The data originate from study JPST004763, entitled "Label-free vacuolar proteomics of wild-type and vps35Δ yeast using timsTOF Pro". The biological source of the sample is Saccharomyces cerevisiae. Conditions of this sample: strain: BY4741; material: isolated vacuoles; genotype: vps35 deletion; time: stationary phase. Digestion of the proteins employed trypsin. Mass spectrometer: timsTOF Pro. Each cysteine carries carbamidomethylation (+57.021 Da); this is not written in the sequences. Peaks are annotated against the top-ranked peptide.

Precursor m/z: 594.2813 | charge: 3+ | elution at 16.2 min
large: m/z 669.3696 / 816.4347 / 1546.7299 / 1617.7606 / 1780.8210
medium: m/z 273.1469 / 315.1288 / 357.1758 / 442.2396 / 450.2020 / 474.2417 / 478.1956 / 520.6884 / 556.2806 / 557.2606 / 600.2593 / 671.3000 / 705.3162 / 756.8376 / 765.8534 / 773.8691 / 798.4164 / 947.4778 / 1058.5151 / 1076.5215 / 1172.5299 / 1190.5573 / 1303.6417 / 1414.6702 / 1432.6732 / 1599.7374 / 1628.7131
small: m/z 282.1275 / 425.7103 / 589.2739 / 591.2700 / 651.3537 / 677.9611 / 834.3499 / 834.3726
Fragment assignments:
- y4+, 442.2396
- y5+, 556.2806
- y6+, 669.3696
- y7+, 816.4347
- y8+, 947.4778
- y8++, 474.2417
- y9+, 1076.5215
- y10+, 1190.5573
- y11+, 1303.6417
- y12+, 1432.6732
- y13+, 1546.7299
- y13++, 773.8691
- y14+, 1617.7606
- b4+, 478.1956
- b5+, 591.2700
- b6+, 705.3162
- b7+, 834.3726
- y6-H2O+, 651.3537
- y7-H2O+, 798.4164
- y9-H2O+, 1058.5151
- y10-H2O+, 1172.5299
- y12-H2O+, 1414.6702
- y14-H2O+, 1599.7374
- p+, 1780.8210
- int(ANE), 315.1288
- int(NEI), 357.1758
Peptide candidates: {"YANEINEMFINHTGK": 0.99}
Calculated monoisotopic mass: 1779.8250 Da
Mass error: -1.7 ppm
Explained intensity: 84%
Neutral mass: 1779.822 Da
Residues whose order the peaks leave open: H12-K15